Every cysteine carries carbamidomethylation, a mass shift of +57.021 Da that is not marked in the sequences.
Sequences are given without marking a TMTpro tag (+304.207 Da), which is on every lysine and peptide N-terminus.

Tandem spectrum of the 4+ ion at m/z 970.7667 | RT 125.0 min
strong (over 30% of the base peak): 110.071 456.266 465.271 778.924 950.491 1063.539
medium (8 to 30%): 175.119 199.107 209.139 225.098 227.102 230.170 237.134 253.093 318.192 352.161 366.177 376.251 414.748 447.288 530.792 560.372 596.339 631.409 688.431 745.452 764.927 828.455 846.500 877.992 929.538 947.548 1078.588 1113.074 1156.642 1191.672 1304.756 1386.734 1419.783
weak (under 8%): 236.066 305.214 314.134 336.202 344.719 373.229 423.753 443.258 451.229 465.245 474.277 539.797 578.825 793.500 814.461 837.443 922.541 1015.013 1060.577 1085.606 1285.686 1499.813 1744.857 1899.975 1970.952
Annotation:
ion	m/z
y1 +R	175.119
y3 +KW	793.500
y4 +E	922.541
y5 +Y	1085.606
y6 +A	1156.642
y6 2+	578.825
y7 +E	1285.686
y8 +T	1386.734
y9 +L	1499.813
y11 2+ +SS	837.443
y13 +PE	1899.975
y13 2+	950.491
y14 2+ +E	1015.013
y15 2+ +P	1063.539
y16 2+ +V	1113.074
b1 +A	376.251
b2 +A	447.288
b3 +L	560.372
b4 +A	631.409
b5 +G	688.431
b6 +G	745.452
b7 +T	846.500
b8 +T	947.548
b9 +M	1078.588
b10 +I	1191.672
b11 +I	1304.756
b12 +D	1419.783
b13 2+ +H	778.924
b14 2+ +V	828.455
b15 2+ +V	877.992
b8-H2O	929.538
b9-H2O	1060.577
int PE-CO	199.107
int HV-CO	209.139
int DH-CO	225.098
int PE	227.102
int HV	237.134
int DH	253.093
int PES	314.134
int HVV	336.202
int DHV	352.161
int IDH	366.177
int DHVV	451.229
int IDHV	465.245
imm. H	110.071
whole tag	305.214
First choice: AALAGGTTMIIDHVVPEPESSLTEAYEKWR (confidence 99%)
Modifications: only the fixed ones | Elemental formula: C161[13C]14H277N39[15N]4O53S | Monoisotopic mass: 3879.0374 Da | Backbone bonds with an ion: 26 of 29 | Protein match: Dihydropyrimidinase-related protein 3 (DPYSL3, Q14195) | Residues: 95-124 | Taxon: Homo sapiens | Precursor neutral mass: 3879.038 Da | Residues the ladder does not order: P18-E19, K28-W29

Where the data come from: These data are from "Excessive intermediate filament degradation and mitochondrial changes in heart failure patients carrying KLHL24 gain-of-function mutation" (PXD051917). Sample organism: Homo sapiens. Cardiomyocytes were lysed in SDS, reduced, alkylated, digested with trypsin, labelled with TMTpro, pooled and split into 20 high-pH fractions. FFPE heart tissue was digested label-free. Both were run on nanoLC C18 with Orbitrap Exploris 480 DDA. The protein sample was treated with trypsin for digestion. Tandem mass spectra were obtained on Orbitrap Exploris 480 by means of HCD fragmentation.